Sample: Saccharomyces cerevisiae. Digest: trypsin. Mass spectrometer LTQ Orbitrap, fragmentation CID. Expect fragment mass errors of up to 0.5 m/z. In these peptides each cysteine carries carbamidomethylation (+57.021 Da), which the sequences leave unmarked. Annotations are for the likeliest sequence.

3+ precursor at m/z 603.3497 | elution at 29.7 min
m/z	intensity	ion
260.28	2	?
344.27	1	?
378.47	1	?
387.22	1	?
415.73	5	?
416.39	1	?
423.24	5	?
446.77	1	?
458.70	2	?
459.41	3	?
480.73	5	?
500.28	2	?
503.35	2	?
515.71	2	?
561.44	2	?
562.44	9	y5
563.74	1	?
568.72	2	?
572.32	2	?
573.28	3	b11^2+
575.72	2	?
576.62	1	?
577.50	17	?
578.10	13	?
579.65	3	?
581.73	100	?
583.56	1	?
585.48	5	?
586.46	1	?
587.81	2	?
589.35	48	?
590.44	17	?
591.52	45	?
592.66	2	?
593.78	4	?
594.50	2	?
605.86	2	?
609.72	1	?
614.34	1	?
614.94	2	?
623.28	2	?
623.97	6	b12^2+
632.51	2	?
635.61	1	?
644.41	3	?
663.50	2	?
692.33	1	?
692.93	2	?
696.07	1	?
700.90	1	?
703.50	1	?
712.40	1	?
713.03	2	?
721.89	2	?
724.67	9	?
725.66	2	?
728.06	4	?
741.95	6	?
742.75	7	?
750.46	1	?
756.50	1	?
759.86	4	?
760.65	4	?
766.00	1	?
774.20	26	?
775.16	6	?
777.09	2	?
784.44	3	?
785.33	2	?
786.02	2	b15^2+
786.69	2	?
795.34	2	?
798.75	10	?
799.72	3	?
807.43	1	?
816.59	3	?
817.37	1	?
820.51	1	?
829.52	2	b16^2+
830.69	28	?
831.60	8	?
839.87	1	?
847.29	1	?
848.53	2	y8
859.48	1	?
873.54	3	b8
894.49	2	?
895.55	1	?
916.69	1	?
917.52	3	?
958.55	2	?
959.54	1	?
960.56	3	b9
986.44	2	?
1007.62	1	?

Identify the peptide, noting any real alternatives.
ASK[Label:2H(4)]VLEQLSGQTPVQSK[Label:2H(4)] (very high, 99%)